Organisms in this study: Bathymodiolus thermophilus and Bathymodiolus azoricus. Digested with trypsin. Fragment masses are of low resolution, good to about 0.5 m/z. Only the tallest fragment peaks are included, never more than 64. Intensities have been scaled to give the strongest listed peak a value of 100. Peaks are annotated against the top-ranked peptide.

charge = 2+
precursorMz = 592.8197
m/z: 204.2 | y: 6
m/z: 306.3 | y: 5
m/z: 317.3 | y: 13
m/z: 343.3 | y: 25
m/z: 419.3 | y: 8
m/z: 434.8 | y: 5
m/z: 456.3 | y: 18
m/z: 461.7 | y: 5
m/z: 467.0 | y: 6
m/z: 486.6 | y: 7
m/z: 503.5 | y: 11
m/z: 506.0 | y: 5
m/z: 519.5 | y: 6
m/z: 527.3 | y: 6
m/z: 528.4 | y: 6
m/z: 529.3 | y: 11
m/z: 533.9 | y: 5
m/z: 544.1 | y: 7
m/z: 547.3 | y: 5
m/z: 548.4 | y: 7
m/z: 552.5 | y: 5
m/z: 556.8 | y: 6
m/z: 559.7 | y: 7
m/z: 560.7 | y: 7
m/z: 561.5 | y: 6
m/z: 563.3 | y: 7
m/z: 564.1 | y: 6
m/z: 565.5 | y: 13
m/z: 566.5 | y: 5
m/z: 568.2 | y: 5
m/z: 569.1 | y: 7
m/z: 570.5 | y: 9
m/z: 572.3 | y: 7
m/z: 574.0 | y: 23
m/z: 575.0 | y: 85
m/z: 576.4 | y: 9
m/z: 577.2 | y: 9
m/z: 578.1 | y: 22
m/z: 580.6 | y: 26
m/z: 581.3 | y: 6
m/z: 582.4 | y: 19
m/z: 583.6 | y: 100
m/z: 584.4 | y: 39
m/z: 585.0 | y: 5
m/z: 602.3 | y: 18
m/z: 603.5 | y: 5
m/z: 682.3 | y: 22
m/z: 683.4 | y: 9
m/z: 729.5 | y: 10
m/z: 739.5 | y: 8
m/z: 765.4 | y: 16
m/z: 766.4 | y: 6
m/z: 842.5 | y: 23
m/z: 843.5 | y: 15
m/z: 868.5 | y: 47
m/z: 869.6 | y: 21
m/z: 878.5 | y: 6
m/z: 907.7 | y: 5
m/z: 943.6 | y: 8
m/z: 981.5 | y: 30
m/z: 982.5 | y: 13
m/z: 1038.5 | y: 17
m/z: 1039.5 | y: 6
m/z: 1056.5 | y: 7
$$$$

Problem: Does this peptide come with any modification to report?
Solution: No, none.

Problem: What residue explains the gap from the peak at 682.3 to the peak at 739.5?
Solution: The spacing comes out at 57.2. That corresponds to glycine (G), residue mass 57.0.

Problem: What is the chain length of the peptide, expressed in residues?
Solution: 11 residues long.

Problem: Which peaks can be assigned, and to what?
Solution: 204.2 [y2], 317.3 [y3], 503.5 [y5], 729.5 [y7], 842.5 [y8], 343.3 [b3], 456.3 [b4], 682.3 [b6], 739.5 [b7], 868.5 [b8], 981.5 [b9], 1038.5 [b10], 583.6 [precursor-H2O²⁺], 683.4 [b6 M+1], 843.5 [y8 M+1], 869.6 [b8 M+1], 982.5 [b9 M+1], 1039.5 [b10 M+1]

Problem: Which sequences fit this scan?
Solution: RADLPEGELGK (confidence 0.99)

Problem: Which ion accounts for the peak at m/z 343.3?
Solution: That's b3 at m/z 343.3, in other words the first 3 residues (RAD), charge 1+.

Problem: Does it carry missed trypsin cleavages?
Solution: 1 altogether: after R1.

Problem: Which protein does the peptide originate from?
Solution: AprA (aprA, A8JZM3, Bathymodiolus thermophilus), residues 119 to 129.

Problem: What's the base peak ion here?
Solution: The peak at m/z 583.6 belongs to precursor-H2O²⁺, i.e. the whole peptide after loss of water.